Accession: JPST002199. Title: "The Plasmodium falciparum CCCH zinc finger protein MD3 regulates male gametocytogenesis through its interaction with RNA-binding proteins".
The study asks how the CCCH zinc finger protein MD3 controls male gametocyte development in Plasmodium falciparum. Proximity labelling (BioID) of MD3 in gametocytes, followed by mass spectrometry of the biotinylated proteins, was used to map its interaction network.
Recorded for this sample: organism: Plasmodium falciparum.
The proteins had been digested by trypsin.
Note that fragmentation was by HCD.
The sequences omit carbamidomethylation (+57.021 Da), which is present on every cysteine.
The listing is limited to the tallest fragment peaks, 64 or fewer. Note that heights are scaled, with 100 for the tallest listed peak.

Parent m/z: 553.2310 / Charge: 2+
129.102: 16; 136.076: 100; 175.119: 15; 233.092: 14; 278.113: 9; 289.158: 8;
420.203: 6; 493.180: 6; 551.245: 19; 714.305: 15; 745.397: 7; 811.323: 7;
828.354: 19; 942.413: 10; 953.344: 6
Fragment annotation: {"175.119": "y1+", "289.158": "y2+", "420.203": "y3+", "551.245": "y4+", "714.305": "y5+", "828.354": "y6+", "278.113": "b2+", "811.323": "y6-NH3+", "136.076": "imm. Y"}
Potential peptides:
1. YNNYMMNR (confidence 99%)
Mods: none; Chemical formula: C46H68N14O14S2; Calculated mass: 1104.4481 Da; Explained intensity: 77%; Bond coverage: 6 of 7; Neutral mass: 1104.447 Da